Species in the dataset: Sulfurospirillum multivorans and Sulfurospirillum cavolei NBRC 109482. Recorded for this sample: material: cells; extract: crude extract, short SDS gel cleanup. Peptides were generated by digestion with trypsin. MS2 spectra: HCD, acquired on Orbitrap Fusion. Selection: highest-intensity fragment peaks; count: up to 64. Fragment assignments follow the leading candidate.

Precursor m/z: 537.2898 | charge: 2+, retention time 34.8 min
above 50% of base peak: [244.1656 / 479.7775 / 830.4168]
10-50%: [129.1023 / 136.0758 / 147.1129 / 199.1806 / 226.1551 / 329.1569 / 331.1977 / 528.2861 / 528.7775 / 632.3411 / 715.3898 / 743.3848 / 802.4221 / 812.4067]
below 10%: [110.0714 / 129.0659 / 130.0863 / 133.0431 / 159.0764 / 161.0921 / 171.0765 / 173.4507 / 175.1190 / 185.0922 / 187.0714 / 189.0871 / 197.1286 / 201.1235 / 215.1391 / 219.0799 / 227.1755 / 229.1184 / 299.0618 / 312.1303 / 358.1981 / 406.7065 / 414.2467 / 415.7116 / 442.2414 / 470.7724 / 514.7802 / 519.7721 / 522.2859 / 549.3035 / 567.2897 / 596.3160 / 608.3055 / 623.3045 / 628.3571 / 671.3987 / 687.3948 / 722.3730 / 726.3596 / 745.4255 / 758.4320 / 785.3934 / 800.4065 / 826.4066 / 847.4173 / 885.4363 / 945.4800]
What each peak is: 147.1129 [y1 +K], 244.1656 [y2 +P], 331.1977 [y3 +S], 632.3411 [y6 +PGF], 745.4255 [y7 +L], 479.7775 [y9(2+) +GR], 329.1569 [b3 +N(deam)GR], 442.2414 [b4 +L], 596.3160 [b6 +PG], 743.3848 [b7 +F], 830.4168 [b8 +S], 415.7116 [b8(2+)], 129.1023 [y1-H2O], 130.0863 [y1-NH3], 226.1551 [y2-H2O], 470.7724 [y9-H2O(2+)], 312.1303 [b3-NH3], 726.3596 [b7-NH3], 812.4067 [b8-H2O], 406.7065 [b8-H2O(2+)], 414.2467 [a4], 715.3898 [a7], 802.4221 [a8], 528.2861 [parent-H2O(2+)], 528.7775 [parent-NH3(2+)], 185.0922 [internal SP]
Best hit: N(deam)GRLPGFSPK [firm]
PTMs: deamidation on N1 | Elemental formula: C48H76N14O14 | Calculated monoisotopic mass: 1072.5665 Da | Explained intensity: 76% | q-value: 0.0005 | From protein: RNA helicase (SMUL_2938, A0AA86APR5) | Residues: 147-156 | Measured neutral mass: 1072.565 Da | Stretches of unproven order: G2-R3, P5-G6